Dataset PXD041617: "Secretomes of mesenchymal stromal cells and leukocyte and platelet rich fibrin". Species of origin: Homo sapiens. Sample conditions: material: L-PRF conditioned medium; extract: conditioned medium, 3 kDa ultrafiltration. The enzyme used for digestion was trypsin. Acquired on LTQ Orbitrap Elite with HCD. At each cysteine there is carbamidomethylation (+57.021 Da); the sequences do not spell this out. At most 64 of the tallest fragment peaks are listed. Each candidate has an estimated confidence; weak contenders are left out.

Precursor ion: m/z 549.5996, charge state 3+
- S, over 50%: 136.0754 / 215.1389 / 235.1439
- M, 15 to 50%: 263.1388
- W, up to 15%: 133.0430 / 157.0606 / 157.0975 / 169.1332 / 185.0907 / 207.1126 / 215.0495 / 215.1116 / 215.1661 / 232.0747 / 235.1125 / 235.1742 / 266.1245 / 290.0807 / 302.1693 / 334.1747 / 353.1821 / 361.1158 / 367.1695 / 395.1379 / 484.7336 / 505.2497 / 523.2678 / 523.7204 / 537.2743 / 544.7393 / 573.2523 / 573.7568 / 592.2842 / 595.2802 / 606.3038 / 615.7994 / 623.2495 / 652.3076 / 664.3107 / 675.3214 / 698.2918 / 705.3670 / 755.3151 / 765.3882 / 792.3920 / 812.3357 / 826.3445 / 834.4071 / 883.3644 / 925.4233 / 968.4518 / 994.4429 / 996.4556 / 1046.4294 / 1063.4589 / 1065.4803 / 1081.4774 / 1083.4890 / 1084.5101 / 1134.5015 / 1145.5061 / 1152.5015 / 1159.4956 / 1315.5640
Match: VYACEVTHQGLSSPV
Probability correct: 0.99
Also possible: -
Theoretical neutral mass: 1645.7770 Da; Precursor error: -0.0 ppm; Backbone bonds with an ion: 7 of 14; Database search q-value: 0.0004; Observed mass: 1645.777 Da; Residues the ladder does not order: V1-Y2, C4-E5, V6-Q9, L11-S12, P14-V15
Fragment ions: 133.0430 [imm. C(cam)] | 136.0754 [imm. Y] | 157.0975 [internal-SP-28] | 185.0907 [internal-SP] | 215.1389 [y2] | 232.0747 [internal-AC] | 235.1439 [a2] | 263.1388 [b2] | 266.1245 [internal-HQ] | 290.0807 [internal-CE] | 302.1693 [y3] | 334.1747 [b3] | 361.1158 [internal-ACE] | 367.1695 [internal-THQ] | 395.1379 [internal-YAC] | 544.7393 [b9(2+)] | 573.2523 [b10(2+)] | 573.7568 [b10(2+) isotope] | 623.2495 [b5] | 664.3107 [b12-18(2+)] | 1145.5061 [b10]